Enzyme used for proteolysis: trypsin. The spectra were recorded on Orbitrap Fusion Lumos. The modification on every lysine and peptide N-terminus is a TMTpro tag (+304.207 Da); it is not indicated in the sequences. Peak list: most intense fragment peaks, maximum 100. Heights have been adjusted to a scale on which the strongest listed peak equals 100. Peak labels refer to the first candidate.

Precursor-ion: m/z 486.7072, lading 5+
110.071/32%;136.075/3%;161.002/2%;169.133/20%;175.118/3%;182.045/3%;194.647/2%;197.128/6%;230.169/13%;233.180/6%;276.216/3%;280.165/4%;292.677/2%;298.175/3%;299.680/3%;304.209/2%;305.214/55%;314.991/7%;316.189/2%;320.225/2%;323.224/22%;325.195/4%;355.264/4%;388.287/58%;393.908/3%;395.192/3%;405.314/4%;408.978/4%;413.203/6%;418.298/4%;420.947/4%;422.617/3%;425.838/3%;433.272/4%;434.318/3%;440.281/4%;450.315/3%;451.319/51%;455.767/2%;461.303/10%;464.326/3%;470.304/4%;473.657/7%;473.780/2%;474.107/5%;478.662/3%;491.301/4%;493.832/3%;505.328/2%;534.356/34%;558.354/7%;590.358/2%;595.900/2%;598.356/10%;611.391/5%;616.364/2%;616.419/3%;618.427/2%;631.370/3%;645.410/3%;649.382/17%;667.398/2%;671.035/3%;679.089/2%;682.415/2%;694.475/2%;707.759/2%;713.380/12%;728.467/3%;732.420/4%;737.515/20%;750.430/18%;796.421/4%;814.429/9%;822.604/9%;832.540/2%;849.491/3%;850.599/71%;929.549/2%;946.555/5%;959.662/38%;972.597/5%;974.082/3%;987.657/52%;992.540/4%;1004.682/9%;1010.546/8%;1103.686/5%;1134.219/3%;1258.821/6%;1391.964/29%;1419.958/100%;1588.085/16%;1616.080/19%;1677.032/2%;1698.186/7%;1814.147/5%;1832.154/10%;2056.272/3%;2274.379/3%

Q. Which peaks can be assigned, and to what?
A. 451.32 [y1 +K]; 598.36 [y2 +M[Oxidation]]; 299.68 [y2²⁺]; 713.38 [y3 +D]; 814.43 [y4 +T]; 1010.55 [y6 +PV]; 737.52 [b1 +K]; 850.60 [b2 +L]; 987.66 [b3 +H]; 1419.96 [b4 +K]; 1616.08 [b6 +PV]; 1832.15 [b8 +TD]; 611.39 [b8³⁺]; 534.36 [y2-CH4SO]; 649.38 [y3-CH4SO]; 750.43 [y4-CH4SO]; 796.42 [y4-H2O]; 946.56 [y6-CH4SO]; 992.54 [y6-H2O]; 1814.15 [b8-H2O]; 822.60 [a2]; 959.66 [a3]; 1391.96 [a4]; 1588.09 [a6]; 169.13 [internal PV-CO]; 197.13 [internal PV]; 280.17 [internal PVT-H2O]; 298.18 [internal PVT]; 413.20 [internal PVTD]; 110.07 [immonium H]; 305.21 [whole tag]

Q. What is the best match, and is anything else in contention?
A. KLHKPVTDM[Oxidation]K 0.99

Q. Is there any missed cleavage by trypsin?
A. Uncut after K1; total 1.